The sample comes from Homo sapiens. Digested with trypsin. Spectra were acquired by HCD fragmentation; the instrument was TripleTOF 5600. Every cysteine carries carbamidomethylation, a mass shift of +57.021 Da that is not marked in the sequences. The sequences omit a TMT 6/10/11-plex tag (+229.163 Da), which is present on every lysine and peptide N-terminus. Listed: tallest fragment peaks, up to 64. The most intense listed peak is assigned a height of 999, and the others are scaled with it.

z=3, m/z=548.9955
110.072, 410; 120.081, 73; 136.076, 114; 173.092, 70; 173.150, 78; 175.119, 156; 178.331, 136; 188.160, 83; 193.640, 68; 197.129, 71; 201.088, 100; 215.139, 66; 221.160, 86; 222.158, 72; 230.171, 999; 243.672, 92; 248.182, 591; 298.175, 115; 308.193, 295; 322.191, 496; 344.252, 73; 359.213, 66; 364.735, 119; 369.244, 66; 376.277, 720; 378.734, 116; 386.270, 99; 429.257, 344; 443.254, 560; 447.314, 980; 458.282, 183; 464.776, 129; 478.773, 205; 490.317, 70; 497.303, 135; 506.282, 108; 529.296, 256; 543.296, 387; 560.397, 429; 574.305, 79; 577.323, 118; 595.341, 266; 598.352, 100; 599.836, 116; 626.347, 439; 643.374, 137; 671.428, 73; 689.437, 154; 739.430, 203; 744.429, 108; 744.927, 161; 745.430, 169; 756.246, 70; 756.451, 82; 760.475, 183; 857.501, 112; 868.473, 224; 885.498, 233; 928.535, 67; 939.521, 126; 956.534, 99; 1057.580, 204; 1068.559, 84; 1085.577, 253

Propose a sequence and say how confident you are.
RQELEAELAK, confident

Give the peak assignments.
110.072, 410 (unknown); 120.081, 73 (unknown); 136.076, 114 (unknown); 173.092, 70 (int. EA-CO); 173.150, 78 (unknown); 175.119, 156 (unknown); 178.331, 136 (unknown); 188.160, 83 (unknown); 193.640, 68 (b1++); 197.129, 71 (unknown); 201.088, 100 (int. EA); 215.139, 66 (unknown); 221.160, 86 (unknown); 222.158, 72 (unknown); 230.171, 999 (cleaved tag); 243.672, 92 (unknown); 248.182, 591 (unknown); 298.175, 115 (unknown); 308.193, 295 (unknown); 322.191, 496 (b3++); 344.252, 73 (unknown); 359.213, 66 (unknown); 364.735, 119 (unknown); 369.244, 66 (unknown); 376.277, 720 (y1); 378.734, 116 (b4++); 386.270, 99 (b1); 429.257, 344 (unknown); 443.254, 560 (b5++); 447.314, 980 (y2); 458.282, 183 (unknown); 464.776, 129 (unknown); 478.773, 205 (b6++); 490.317, 70 (unknown); 497.303, 135 (b2-NH3); 506.282, 108 (unknown); 529.296, 256 (unknown); 543.296, 387 (b7++); 560.397, 429 (y3); 574.305, 79 (unknown); 577.323, 118 (unknown); 595.341, 266 (unknown); 598.352, 100 (unknown); 599.836, 116 (b8++); 626.347, 439 (b3-NH3); 643.374, 137 (b3); 671.428, 73 (y4-H2O); 689.437, 154 (y4); 739.430, 203 (b4-NH3); 744.429, 108 (unknown); 744.927, 161 (unknown); 745.430, 169 (unknown); 756.246, 70 (unknown); 756.451, 82 (b4); 760.475, 183 (y5); 857.501, 112 (a5); 868.473, 224 (b5-NH3); 885.498, 233 (b5); 928.535, 67 (unknown); 939.521, 126 (b6-NH3); 956.534, 99 (b6); 1057.580, 204 (a7); 1068.559, 84 (b7-NH3); 1085.577, 253 (b7)

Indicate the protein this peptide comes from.
Plectin (PLEC, Q15149), residues 1887 to 1896.

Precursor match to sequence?
From the calculated m/z, 548.9943, an error of +2.1 ppm follows.

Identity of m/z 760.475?
The peak at m/z 760.475 is the ion y5, which here means the last 5 residues (AELAK), charge 1+.